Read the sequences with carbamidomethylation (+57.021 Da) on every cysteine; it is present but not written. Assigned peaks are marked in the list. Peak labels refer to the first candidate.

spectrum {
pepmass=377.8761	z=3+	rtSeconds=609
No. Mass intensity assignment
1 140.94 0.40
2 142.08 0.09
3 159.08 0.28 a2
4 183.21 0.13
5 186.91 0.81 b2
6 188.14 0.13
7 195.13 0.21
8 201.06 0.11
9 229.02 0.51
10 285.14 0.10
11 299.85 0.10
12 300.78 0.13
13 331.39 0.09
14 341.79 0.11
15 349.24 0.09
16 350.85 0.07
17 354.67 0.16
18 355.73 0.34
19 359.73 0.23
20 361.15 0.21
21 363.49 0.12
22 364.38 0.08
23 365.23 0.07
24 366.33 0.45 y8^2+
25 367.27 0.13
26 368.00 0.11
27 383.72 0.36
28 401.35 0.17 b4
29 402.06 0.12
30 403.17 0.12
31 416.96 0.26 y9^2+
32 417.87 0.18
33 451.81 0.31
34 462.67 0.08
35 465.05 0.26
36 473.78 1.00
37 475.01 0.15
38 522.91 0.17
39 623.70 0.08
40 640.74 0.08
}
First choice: ADLTGSGGAVRK (0.90)
PTMs: none
Formula: C46H82N16O17
Precursor error: +1.8 ppm
Cleavages seen: 3 of 11
Protein match: Esterase (SLIV_07140, A0ABN4DRQ2)
Protein positions: 107-118
Protein's organism: Streptomyces lividans
Neutral mass: 1130.606 Da

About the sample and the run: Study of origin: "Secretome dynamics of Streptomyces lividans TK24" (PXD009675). Organism of origin: Streptomyces lividans TK24. Digest: trypsin. Fragmentation: CID. Fragment m/z values are accurate only to about 0.5.